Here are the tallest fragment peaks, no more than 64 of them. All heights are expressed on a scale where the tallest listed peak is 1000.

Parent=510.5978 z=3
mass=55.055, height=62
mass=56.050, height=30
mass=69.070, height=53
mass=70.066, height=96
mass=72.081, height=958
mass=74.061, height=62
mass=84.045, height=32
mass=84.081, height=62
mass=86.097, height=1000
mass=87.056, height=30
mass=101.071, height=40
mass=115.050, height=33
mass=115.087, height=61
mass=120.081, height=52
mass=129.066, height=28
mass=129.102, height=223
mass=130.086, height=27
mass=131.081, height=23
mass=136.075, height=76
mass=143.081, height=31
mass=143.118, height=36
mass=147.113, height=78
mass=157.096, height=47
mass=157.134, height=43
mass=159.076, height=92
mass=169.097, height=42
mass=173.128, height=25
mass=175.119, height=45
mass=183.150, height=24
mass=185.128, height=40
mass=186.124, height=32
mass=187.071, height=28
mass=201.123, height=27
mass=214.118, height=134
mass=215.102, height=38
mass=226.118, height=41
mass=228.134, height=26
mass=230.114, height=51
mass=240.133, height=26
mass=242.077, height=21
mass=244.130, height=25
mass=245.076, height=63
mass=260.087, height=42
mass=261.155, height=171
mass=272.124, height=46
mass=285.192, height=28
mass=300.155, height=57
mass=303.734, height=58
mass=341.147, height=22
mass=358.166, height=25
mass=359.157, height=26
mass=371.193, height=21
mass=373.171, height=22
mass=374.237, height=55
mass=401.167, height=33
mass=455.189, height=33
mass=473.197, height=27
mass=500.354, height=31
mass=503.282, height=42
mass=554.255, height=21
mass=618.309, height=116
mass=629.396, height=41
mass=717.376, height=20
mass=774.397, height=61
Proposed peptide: GGVVDGSIAGVDEINK 0.99
Modifications: none; Molecular formula: C64H108N18O25; Calculated mass: 1528.7733 Da; Precursor error: -1.1 ppm; Backbone bonds with an ion: 9 of 15; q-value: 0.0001; Neutral mass: 1528.772 Da; Order taken from the database: V4-A9
Peaks accounted for: 86.10 [immonium L/I], 72.08 [immonium V], 129.10 [y1-H2O], 261.16 [y2], 214.12 [b3], 618.31 [y5], 147.11 [y1], 245.08 [internal DE], 74.06 [y1++], 84.08 [immonium K-NH3], 774.40 [y7], 374.24 [y3], 157.10 [internal GV], 272.12 [internal VDG], 157.13 [internal IA-CO], 503.28 [y4], 260.09 [internal DGS], 185.13 [internal IA], 101.07 [internal AG-CO], 215.10 [internal VD], 401.17 [internal GVDE], 115.05 [b2], 84.05 [immonium E-H2O], 186.12 [a3], 87.06 [a2], 129.07 [internal AG], 201.12 [internal SI], 130.09 [y1-NH3], 228.13 [internal IN], 359.16 [internal VDGS], 173.13 [internal SI-CO], 244.13 [y2-NH3], 131.08 [y2++], 373.17 [internal DGSI], 242.08 [internal DGS-H2O], 554.26 [b7-H2O], 371.19 [internal GVVD], 717.38 [y6]

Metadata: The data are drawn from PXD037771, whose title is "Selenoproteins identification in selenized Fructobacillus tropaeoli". Organism(s): Fructobacillus tropaeoli. The sample: strain: CRL 2034; material: cell-free extract; medium: MRSf; time: 24 h growth; extract: size-exclusion chromatography selenium peak fraction, trypsin digest. Cleavage enzyme: trypsin. Instrument: Q Exactive HF (fragmentation by HCD).